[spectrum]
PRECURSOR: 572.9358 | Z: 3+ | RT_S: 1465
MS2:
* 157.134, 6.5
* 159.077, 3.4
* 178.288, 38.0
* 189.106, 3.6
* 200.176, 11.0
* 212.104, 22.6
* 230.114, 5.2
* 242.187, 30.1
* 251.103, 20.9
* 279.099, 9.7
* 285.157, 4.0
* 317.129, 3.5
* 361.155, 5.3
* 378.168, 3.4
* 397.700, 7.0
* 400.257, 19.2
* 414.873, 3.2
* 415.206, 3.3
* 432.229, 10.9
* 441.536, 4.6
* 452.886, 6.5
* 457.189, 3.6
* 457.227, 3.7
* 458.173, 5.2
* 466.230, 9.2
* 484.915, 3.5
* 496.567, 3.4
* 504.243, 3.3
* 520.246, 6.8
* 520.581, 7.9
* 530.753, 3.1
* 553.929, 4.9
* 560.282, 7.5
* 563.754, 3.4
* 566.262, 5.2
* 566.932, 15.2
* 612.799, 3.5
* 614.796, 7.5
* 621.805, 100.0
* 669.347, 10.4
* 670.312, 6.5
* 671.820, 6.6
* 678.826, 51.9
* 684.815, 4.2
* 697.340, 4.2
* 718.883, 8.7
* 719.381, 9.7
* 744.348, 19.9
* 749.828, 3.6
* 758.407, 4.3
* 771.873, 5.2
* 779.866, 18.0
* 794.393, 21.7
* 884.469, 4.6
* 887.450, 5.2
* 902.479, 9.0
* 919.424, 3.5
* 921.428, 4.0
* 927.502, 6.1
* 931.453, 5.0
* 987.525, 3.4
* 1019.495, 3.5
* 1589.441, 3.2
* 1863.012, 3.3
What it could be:
* GTAMNPVDHPHGGGE[+14.0157]GR[+14.0157], 75%
Precursor neutral mass: 1715.786 Da
Peak annotations: {"y6": 560.28, "y7": 697.34, "y8": 794.39, "y8^2": 397.70, "y9": 931.45, "y9^2": 466.23, "y12^2": 621.81, "y13^2": 678.83, "y14^2": 744.35, "y14^3": 496.57, "y15^2": 779.87, "y15^3": 520.25, "y16^3": 553.93, "b2": 159.08, "b3": 230.11, "b4": 361.16, "y9-H2O^2": 457.23, "y12-H2O^2": 612.80, "y13-NH3^2": 670.31, "b3-H2O": 212.10, "b5-H2O": 457.19, "b5-NH3": 458.17, "p-H2O^3": 566.93, "AMN internal": 317.13, "y15^3 M+1": 520.58}

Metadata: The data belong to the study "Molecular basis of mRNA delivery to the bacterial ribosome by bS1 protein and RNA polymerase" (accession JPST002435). Taxon: Escherichia coli. Experimental condition: fraction: peptide SEC fraction 11. Digested with trypsin. Acquisition details: instrument Orbitrap Fusion Lumos, fragmentation HCD.